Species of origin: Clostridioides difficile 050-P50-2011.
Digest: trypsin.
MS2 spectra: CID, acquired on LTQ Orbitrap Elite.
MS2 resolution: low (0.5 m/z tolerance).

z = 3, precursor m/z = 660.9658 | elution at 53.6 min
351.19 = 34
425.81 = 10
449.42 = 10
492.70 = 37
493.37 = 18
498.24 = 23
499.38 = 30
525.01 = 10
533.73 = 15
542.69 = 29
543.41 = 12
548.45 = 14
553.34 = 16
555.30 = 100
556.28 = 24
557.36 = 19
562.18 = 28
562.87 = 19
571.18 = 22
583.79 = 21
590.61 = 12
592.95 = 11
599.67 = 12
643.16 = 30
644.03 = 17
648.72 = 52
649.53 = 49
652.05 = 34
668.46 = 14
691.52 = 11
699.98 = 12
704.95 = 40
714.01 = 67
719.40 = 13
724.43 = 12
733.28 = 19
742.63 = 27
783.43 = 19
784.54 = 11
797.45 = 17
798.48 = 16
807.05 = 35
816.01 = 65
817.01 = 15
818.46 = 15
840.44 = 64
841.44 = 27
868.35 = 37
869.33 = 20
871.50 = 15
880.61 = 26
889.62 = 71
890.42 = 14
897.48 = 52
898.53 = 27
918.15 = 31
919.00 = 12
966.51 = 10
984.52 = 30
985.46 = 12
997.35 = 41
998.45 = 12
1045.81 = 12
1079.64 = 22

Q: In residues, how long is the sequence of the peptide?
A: Residues: 19.

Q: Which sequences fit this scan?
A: KYSEDSSAESGGDLGFFGK (99%)

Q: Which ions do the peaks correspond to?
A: 351.19 is y3; 449.42 is y9^2; 492.70 is y10^2; 498.24 is y4; 499.38 is b9^2; 533.73 is b10-H2O^2; 542.69 is b10^2; 555.30 is y5; 556.28 is y5 isotope; 571.18 is b11^2; 592.95 is y12^2; 599.67 is b12^2; 668.46 is y6; 704.95 is b14-H2O^2; 714.01 is b14^2; 742.63 is b15^2; 783.43 is y7; 784.54 is y7 isotope; 797.45 is b7; 816.01 is b16^2; 840.44 is y8; 841.44 is y8 isotope; 868.35 is b8; 869.33 is b8 isotope; 889.62 is b17^2; 897.48 is y9; 898.53 is y9 isotope; 918.15 is b18^2; 984.52 is y10; 985.46 is y10 isotope; 997.35 is b9; 998.45 is b9 isotope

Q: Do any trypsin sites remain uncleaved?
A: The sequence shows 1: after K1.